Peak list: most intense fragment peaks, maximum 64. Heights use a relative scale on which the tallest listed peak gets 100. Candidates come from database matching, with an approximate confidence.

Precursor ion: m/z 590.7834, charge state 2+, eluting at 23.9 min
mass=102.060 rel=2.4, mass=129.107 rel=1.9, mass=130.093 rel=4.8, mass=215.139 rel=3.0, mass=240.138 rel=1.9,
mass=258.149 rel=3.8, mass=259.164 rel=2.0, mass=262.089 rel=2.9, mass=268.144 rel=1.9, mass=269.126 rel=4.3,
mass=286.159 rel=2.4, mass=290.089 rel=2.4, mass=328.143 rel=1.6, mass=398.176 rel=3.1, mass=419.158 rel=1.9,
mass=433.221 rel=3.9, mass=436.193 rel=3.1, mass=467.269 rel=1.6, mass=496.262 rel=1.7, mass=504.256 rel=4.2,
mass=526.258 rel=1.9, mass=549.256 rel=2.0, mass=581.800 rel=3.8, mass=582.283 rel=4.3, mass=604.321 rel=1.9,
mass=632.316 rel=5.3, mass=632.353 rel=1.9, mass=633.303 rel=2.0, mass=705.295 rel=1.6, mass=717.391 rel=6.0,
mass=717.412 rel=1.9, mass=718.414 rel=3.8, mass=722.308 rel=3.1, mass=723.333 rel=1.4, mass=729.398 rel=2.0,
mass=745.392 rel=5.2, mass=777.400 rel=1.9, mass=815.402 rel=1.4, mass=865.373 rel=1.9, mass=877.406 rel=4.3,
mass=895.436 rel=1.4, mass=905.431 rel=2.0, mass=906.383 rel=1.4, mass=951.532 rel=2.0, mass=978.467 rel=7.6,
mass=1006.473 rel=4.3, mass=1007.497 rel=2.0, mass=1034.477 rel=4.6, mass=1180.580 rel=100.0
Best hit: ERFAQLC[+57.0215]EK
Estimated confidence: 0.99
Mods: carbamidomethylation on C7
Formula: C50H81N15O16S
Calculated mass: 1179.5706 Da
Bond coverage: 7 of 8
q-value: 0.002
Measured neutral mass: 1179.552 Da
Interpreted peaks:
mass=102.060 rel=2.4 id=unknown, mass=129.107 rel=1.9 id=unknown, mass=130.093 rel=4.8 id=unknown, mass=215.139 rel=3.0 id=unknown, mass=240.138 rel=1.9 id=unknown,
mass=258.149 rel=3.8 id=y_2-H2O, mass=259.164 rel=2.0 id=unknown, mass=262.089 rel=2.9 id=unknown, mass=268.144 rel=1.9 id=b_2-H2O, mass=269.126 rel=4.3 id=b_2-NH3,
mass=286.159 rel=2.4 id=unknown, mass=290.089 rel=2.4 id=unknown, mass=328.143 rel=1.6 id=unknown, mass=398.176 rel=3.1 id=unknown, mass=419.158 rel=1.9 id=y_3-NH3,
mass=433.221 rel=3.9 id=b_3, mass=436.193 rel=3.1 id=y_3, mass=467.269 rel=1.6 id=unknown, mass=496.262 rel=1.7 id=unknown, mass=504.256 rel=4.2 id=b_4,
mass=526.258 rel=1.9 id=unknown, mass=549.256 rel=2.0 id=unknown, mass=581.800 rel=3.8 id=unknown, mass=582.283 rel=4.3 id=prec-NH3++, mass=604.321 rel=1.9 id=a_5,
mass=632.316 rel=5.3 id=b_5, mass=632.353 rel=1.9 id=unknown, mass=633.303 rel=2.0 id=unknown, mass=705.295 rel=1.6 id=unknown, mass=717.391 rel=6.0 id=unknown,
mass=717.412 rel=1.9 id=unknown, mass=718.414 rel=3.8 id=unknown, mass=722.308 rel=3.1 id=unknown, mass=723.333 rel=1.4 id=unknown, mass=729.398 rel=2.0 id=unknown,
mass=745.392 rel=5.2 id=b_6, mass=777.400 rel=1.9 id=unknown, mass=815.402 rel=1.4 id=unknown, mass=865.373 rel=1.9 id=unknown, mass=877.406 rel=4.3 id=unknown,
mass=895.436 rel=1.4 id=y_7, mass=905.431 rel=2.0 id=b_7, mass=906.383 rel=1.4 id=unknown, mass=951.532 rel=2.0 id=unknown, mass=978.467 rel=7.6 id=unknown,
mass=1006.473 rel=4.3 id=a_8, mass=1007.497 rel=2.0 id=unknown, mass=1034.477 rel=4.6 id=b_8, mass=1180.580 rel=100.0 id=prec

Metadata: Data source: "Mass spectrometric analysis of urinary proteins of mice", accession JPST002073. The sample was prepared from Mus musculus. Sample details: material: urine. Digestion: trypsin. Spectra were acquired on TripleTOF 5600.